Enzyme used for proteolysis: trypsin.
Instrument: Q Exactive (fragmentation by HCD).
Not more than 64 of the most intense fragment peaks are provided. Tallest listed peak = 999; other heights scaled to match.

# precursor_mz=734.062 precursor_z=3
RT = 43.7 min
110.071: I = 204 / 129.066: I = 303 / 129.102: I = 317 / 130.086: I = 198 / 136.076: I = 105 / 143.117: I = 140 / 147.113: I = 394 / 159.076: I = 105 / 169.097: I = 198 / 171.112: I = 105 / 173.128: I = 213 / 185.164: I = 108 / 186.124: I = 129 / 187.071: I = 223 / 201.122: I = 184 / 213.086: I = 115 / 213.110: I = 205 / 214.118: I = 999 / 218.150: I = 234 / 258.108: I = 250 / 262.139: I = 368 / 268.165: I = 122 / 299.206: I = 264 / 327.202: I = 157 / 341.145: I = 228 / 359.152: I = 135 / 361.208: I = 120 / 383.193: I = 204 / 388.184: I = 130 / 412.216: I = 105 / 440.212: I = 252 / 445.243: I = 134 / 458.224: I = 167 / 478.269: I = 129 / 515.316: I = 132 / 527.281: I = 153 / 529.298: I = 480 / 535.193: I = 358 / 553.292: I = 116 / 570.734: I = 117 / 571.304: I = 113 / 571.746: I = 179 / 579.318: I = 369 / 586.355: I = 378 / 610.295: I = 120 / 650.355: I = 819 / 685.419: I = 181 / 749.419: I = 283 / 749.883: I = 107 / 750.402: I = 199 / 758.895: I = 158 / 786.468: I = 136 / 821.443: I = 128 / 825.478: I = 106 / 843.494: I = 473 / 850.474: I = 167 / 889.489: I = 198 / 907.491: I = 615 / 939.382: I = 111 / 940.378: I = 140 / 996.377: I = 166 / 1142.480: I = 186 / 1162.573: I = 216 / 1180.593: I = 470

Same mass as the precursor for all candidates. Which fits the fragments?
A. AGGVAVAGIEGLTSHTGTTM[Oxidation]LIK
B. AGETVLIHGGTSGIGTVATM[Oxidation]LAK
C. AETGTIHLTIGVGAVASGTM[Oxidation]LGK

The answer is AGETVLIHGGTSGIGTVATM[Oxidation]LAK, option B.

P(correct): 99%
Peaks accounted for:
110.071 → imm. H
129.066 → b2
129.102 → y1-H2O
130.086 → y1-NH3
143.117 → int GI-CO
147.113 → y1
159.076 → int GT
171.112 → int GI
187.071 → int GE
201.122 → y2-NH3
218.150 → y2
258.108 → b3
341.145 → b4-H2O
359.152 → b4
440.212 → b5-H2O
445.243 → y9-H2O++
458.224 → b5
478.269 → y4
515.316 → y5-CH4SO
553.292 → b6-H2O
571.304 → b6
579.318 → y5
586.355 → y6-CH4SO
650.355 → y6
685.419 → y7-CH4SO
749.419 → y7
749.883 → y16-H2O++
758.895 → y16++
786.468 → y8-CH4SO
821.443 → b8
843.494 → y9-CH4SO
850.474 → y8
889.489 → y9-H2O
907.491 → y9
1162.573 → b13-H2O
1180.593 → b13